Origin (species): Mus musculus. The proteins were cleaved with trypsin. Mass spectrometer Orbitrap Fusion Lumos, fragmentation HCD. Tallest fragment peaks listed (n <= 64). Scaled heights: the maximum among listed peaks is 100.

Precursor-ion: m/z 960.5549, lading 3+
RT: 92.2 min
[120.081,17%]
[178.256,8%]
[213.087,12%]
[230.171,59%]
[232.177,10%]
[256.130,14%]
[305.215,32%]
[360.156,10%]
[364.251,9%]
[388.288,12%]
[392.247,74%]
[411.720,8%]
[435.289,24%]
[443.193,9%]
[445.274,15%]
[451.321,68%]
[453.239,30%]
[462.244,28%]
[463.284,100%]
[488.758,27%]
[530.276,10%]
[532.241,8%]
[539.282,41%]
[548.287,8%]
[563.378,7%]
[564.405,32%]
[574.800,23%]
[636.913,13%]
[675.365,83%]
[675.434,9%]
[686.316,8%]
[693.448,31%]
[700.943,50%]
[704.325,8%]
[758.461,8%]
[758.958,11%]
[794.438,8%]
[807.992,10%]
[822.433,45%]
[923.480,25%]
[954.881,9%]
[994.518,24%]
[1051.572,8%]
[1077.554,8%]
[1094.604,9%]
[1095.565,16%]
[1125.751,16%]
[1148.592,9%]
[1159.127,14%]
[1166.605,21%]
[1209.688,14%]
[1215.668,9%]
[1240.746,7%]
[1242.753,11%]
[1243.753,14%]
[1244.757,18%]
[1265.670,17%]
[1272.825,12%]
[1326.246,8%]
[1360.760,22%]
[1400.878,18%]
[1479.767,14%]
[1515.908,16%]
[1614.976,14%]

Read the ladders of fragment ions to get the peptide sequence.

The precursor's neutral mass is 2878.643 Da, given m/z 960.5549 and charge 3+.

y series, read from the C-terminus, starting from water plus a proton (19.018):
y1 451.321: +432.303 = K(+304.21)
y2 564.405: +113.084 = L/I
y3 693.448: +129.043 = E
y4 1125.751: +432.303 = K(+304.21)
y5 1272.825: +147.074 = F
y ion 1400.878: +128.053 = tentatively Q, or A + G, order unknown
y ion 1515.908: +115.030 = D
y ion 1614.976: +99.068 = V
Last y ion to whole peptide (MH+): 1264.67 = a gap, not read here

In the b series, reading runs from the N-terminus and begins at a proton (1.007):
b1 392.247: +391.240 = S with the terminal +304.21
b2 463.284: +71.037 = A
b4 675.365: +212.081 = tentatively D + P, order unknown
b5 822.433: +147.068 = F
b6 923.480: +101.047 = T
b7 994.518: +71.038 = A
b8 1095.565: +101.047 = T
b9 1166.605: +71.040 = A
b10 1265.670: +99.065 = V
b12 1479.767: +214.097 = tentatively D + V, order unknown

Result: (tmtpro)-SA[212.081]FTATAVVD[128.053]FK(tmtpro)ELK(tmtpro), incomplete where a mass is shown. Any L could be I.

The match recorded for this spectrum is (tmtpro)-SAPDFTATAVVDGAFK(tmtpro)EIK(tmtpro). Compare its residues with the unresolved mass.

Gap 212.081 -> PD (212.080)
Gap 128.053 -> GA (128.059)
Its calculated mass is 2878.626 Da, and the precursor gives 2878.643.

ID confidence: confident, 99%
What each peak is:
m/z 451.321: y1
m/z 564.405: y2
m/z 693.448: y3
m/z 1125.751: y4
m/z 563.378: y4^2+
m/z 1272.825: y5
m/z 636.913: y5^2+
m/z 1400.878: y7
m/z 700.943: y7^2+
m/z 1515.908: y8
m/z 758.461: y8^2+
m/z 1614.976: y9
m/z 807.992: y9^2+
m/z 392.247: b1
m/z 463.284: b2
m/z 675.365: b4
m/z 822.433: b5
m/z 923.480: b6
m/z 994.518: b7
m/z 1095.565: b8
m/z 1166.605: b9
m/z 1265.670: b10
m/z 1479.767: b12
m/z 675.434: y3-18
m/z 445.274: b2-18
m/z 1077.554: b8-18
m/z 1148.592: b9-18
m/z 364.251: a1
m/z 435.289: a2
m/z 794.438: a5
m/z 954.881: prec-17^3+
m/z 213.087: internal-PD
m/z 360.156: internal-PDF
m/z 532.241: internal-PDFTA
m/z 120.081: immonium F
m/z 305.215: whole tag
m/z 758.958: y8^2+ 13C